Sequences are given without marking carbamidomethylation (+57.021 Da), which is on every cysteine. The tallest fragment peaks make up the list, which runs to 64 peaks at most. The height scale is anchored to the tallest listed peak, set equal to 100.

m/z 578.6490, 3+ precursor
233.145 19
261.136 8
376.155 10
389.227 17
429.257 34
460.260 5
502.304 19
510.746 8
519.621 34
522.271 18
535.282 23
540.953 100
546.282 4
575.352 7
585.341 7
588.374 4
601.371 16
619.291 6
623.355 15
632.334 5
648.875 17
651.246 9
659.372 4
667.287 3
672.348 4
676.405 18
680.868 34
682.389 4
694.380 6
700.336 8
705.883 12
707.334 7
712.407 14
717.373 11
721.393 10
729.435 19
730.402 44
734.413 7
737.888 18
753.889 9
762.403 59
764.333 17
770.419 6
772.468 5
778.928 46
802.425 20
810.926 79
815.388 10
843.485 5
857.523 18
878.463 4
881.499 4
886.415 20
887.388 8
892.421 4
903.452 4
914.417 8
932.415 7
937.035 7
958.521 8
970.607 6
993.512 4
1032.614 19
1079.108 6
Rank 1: IPYDM(ox)QLKQVLANGK
Match confidence: near certain, 99%
Modified residues: oxidation on M5
Theoretical neutral mass: 1732.9182 Da
Precursor error: +4.0 ppm
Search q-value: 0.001
Fragment matches: {"y5": 502.304, "y6": 601.371, "y7": 729.435, "y8": 857.523, "y8++": 429.257, "y9": 970.607, "y11++": 623.355, "y12++": 680.868, "y13++": 762.403, "y14++": 810.926, "y14+++": 540.953, "b6": 764.333, "y7-NH3": 712.407, "y12-NH3++": 672.348, "y13-CH4SO++": 730.402, "y13-NH3++": 753.889, "y14-CH4SO++": 778.928, "y14-NH3++": 802.425, "b6-CH4SO": 700.336, "int. PYDM(ox)Q": 651.246}

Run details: The sample was obtained from Arabidopsis thaliana. Sample details: strain: Col-0; time: 2.5 weeks growth; medium: soil, 16 hour photoperiod. Enzymatic digestion was performed using trypsin. Tandem mass spectra were obtained on Q Exactive.